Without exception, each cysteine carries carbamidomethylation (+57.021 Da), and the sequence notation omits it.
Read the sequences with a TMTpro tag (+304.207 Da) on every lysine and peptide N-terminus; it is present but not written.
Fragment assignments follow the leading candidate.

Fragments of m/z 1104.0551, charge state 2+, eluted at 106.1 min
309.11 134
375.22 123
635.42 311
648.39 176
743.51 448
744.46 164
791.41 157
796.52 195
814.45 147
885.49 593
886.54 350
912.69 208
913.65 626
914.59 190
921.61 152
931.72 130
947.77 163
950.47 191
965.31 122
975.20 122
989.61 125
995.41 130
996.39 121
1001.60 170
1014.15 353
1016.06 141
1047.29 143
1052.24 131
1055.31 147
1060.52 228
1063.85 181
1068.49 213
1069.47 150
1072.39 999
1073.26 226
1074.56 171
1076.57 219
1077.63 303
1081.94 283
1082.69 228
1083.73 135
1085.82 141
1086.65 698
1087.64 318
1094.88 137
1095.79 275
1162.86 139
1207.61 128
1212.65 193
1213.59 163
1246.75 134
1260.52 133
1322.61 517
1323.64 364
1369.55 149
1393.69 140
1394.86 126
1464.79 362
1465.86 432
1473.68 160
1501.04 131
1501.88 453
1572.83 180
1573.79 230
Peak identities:
- y3 +LSR, 375.22
- y7, 743.51
- y8 +A, 814.45
- y9 +A, 885.49
- y12 +EMD, 1260.52
- y14 +NV, 1473.68
- y15 +V, 1572.83
- b4, 635.42
- b8, 1076.57
- b9 +M, 1207.61
- b10 +D, 1322.61
- b11 +A, 1393.69
- b12 +A, 1464.79
- y8-H2O, 796.52
- y7 isotope, 744.46
- y9 isotope, 886.54
- b10 isotope, 1323.64
- b11 isotope, 1394.86
Hits:
- TGGDVNVEMDAAPGVDLSR, probability 99%
Modifications: only the fixed ones; Mass error: +4.3 ppm; Explained intensity: 31%; Organism: Homo sapiens; Termini: one end was not made by the enzyme; Order not fixed by the main ion series: T1-D4, N6-V7, P13-D16, L17-R19

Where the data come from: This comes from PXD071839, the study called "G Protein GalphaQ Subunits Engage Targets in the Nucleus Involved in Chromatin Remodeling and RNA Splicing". Species of origin: Homo sapiens. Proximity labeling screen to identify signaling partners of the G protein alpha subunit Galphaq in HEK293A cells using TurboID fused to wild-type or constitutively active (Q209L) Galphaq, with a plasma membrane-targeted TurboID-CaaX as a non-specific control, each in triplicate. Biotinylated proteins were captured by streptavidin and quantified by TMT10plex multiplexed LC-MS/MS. Conditions of this sample: strain: HEK293A; material: cells; extract: streptavidin pulldown of biotinylated proteins; multiplexed conditions: Galphaq(Q209L)-TurboID, Galphaq(wild type)-TurboID, TurboID-CaaX control. Peptides were generated by digestion with trypsin. Fragmentation by CID; spectra measured on Orbitrap Fusion. Fragments were measured at unit resolution, so match them within 0.5 m/z.